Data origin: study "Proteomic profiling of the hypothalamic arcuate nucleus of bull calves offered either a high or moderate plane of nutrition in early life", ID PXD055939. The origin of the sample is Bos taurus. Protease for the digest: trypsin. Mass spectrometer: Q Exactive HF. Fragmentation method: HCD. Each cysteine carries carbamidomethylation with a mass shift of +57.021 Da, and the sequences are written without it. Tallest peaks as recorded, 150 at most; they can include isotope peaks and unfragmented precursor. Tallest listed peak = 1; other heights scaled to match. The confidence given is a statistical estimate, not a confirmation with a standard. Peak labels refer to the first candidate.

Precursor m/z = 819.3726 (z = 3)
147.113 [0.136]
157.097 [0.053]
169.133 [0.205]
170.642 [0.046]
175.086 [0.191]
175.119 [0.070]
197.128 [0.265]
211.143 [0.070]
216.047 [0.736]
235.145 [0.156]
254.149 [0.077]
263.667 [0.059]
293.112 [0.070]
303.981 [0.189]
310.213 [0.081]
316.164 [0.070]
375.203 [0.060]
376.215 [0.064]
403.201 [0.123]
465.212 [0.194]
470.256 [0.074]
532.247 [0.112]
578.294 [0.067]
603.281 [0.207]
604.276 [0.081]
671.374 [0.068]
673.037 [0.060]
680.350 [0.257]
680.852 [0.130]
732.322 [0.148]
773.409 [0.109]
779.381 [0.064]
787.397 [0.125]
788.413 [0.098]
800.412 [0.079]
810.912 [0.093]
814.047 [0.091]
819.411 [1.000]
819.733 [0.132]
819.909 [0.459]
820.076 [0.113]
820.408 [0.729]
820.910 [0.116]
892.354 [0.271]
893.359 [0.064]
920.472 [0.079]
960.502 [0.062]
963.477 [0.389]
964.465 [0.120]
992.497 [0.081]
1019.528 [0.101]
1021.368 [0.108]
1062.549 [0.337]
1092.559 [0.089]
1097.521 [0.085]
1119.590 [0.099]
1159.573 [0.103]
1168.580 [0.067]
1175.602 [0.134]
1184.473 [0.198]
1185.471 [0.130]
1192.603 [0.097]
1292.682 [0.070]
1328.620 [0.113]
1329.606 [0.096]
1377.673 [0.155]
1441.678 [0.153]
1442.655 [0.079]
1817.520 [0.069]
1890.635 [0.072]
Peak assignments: y1 +R (175.119), y3 +NN (403.201), y4 +E (532.247), y5 +A (603.281), y6 +E (732.322), y7 +C (892.354), y9 +YE (1184.473), b3 +IFN (375.203), b10 (1159.573), y7 13C (893.359), y9 13C (1185.471)
Potential peptides:
  IFNIQLEDEGIYECEAENNR (prob. 90%)
PTMs: only the fixed ones
Precursor error: -0.1 ppm
Share of listed intensity explained: 14%
Protein: Contactin-1 (CNTN1, Q28106)
Organism: Bos taurus
Measured neutral mass: 2455.096 Da